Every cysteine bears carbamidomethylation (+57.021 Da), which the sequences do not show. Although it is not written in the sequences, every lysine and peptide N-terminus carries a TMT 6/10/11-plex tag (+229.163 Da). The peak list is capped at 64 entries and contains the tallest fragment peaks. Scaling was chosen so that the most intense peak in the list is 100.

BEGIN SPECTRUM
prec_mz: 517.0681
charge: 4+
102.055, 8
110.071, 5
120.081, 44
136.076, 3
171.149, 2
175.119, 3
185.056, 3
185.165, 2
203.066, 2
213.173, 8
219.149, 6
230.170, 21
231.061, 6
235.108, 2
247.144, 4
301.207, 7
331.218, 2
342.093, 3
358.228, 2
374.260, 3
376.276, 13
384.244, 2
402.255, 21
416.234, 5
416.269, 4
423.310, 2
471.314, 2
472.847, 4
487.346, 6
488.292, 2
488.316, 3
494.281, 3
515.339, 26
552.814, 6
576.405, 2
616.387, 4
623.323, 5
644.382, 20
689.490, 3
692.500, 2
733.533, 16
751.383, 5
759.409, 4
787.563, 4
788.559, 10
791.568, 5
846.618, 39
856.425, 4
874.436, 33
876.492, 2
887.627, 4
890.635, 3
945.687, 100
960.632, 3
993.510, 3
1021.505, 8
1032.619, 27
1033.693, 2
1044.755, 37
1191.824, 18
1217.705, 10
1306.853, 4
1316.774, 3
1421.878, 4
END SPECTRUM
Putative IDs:
* ATLEN(+0.98)DFVVLKK (99%)
Mods: deamidation on N5
Monoisotopic mass: 2064.2439 Da
Intensity explained: 75%
Protein match: Keratin, type II cytoskeletal 78 (KRT78, Q8N1N4)
Residues: 209-220
Species: Homo sapiens
Measured neutral mass: 2064.243 Da
Ions assigned:
ion	m/z
Imm-E	102.055
Imm-F	120.081
int. N(+0.98)D-CO	203.066
int. FV-CO	219.149
tag ion	230.170
int. N(+0.98)D	231.061
int. FV	247.144
b1+	301.207
a2+	374.260
y1+	376.276
b2-H2O+	384.244
b2+	402.255
a3+	487.346
b3+	515.339
a4+	616.387
b4+	644.382
y2+	733.533
b5+	759.409
y3+	846.618
b6-H2O+	856.425
b6+	874.436
y4+	945.687
a7+	993.510
b7+	1021.505
y5+	1044.755
y6+	1191.824
y7+	1306.853
y8+	1421.878

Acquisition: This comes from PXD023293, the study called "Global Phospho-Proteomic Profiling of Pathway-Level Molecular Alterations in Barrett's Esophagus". The specimen is from Homo sapiens. Recorded for this sample: material: esophageal biopsy; multiplexed: Barrett's esophagus, paired adjacent normal and non-Barrett's control biopsies. Proteins were digested with trypsin. Spectra from Q Exactive HF-X. Multiply charged fragments may be listed at their singly charged m/z, since the data were charge-deconvoluted.